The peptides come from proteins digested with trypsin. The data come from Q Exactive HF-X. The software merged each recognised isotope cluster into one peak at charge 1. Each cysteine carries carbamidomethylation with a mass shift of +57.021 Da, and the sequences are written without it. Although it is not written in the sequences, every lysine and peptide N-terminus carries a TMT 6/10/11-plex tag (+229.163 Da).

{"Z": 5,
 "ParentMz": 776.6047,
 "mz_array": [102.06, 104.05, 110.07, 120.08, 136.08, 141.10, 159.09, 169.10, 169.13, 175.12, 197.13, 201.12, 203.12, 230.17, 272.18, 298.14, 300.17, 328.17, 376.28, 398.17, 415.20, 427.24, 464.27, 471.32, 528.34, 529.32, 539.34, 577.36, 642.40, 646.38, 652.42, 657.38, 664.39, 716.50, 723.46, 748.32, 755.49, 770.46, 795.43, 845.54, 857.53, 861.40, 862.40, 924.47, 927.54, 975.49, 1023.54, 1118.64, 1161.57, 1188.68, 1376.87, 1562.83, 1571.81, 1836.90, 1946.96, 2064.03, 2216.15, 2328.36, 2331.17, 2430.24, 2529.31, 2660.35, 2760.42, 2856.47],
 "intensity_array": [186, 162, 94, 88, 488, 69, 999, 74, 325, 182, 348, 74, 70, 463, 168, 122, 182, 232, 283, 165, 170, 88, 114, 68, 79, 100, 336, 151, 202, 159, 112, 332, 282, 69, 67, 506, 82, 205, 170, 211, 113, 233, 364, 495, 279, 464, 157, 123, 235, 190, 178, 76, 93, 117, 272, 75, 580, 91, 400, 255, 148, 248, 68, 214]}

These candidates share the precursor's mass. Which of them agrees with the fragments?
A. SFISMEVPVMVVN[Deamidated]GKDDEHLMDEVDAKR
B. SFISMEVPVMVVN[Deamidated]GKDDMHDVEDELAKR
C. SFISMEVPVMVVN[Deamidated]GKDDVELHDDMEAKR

Choice B (SFISMEVPVMVVN[Deamidated]GKDDMHDVEDELAKR). Number of matched b and y ions: 14 for A, 17 for B and 14 for C.

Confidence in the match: high, 98%
Matched peaks:
102.06 → immonium E
104.05 → immonium M
110.07 → immonium H
120.08 → immonium F
175.12 → y1
230.17 → cleaved tag
328.17 → internal-PVM
427.24 → internal-VPVM
464.27 → b2
577.36 → b3
646.38 → b4-H2O
664.39 → b4
716.50 → y4
795.43 → b5
845.54 → y5
924.47 → b6
1023.54 → b7
1188.68 → y8
1571.81 → y11
2216.15 → y15
2331.17 → y16
2430.24 → y17
2529.31 → y18
2660.35 → y19
2856.47 → y21